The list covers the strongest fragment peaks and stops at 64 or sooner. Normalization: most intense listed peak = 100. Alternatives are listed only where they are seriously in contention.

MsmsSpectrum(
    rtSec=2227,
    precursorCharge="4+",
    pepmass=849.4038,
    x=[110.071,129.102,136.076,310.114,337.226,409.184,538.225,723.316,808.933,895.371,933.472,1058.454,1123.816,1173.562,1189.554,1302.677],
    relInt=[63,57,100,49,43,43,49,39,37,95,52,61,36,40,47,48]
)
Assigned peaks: 933.472 is y8 | 1302.677 is y12 | 409.184 is b4 | 538.225 is b5 +E | 895.371 is b8 +LED | 1058.454 is b9 +Y | 110.071 is imm. H | 136.076 is imm. Y
Rank 1: HAEAELEDYLGDADPGPIQALANATTLDEAQR
Probability: 60%
Observed mass: 3393.586 Da

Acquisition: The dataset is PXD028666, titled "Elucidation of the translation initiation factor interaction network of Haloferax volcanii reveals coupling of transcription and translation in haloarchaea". The specimen is from Haloferax volcanii. Sample conditions: material: cytoplasmic extract, nickel affinity eluate; extract: His6-tag co-affinity isolation, tryptic digest. The proteins had been digested by trypsin. How were the spectra acquired? On LTQ Orbitrap Velos, using HCD.